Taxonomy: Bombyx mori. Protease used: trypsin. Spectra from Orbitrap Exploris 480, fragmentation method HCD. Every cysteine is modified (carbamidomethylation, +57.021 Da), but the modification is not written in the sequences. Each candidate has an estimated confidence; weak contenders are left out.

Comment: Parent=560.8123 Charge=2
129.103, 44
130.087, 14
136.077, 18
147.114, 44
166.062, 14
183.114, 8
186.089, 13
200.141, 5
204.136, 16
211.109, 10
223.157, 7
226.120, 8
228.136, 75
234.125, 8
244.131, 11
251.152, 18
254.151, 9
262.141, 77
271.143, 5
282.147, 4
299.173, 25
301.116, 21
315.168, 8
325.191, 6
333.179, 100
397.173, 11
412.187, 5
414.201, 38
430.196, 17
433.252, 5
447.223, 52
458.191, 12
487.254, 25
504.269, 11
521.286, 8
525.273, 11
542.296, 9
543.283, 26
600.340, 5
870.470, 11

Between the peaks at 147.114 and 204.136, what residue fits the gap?
The two peaks differ by 57.022; this matches glycine (G), residue mass 57.021.

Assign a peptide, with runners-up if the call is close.
IHGNVLPADGK (confidence 99%)

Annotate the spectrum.
129.103 (y1-H2O), 130.087 (y1-NH3), 147.114 (y1), 204.136 (y2), 223.157 (a2), 244.131 (y5^2+), 251.152 (b2), 271.143 (int. GNV), 487.254 (y5), 504.269 (y10^2+), 521.286 (b5), 600.340 (y6), 870.470 (y9)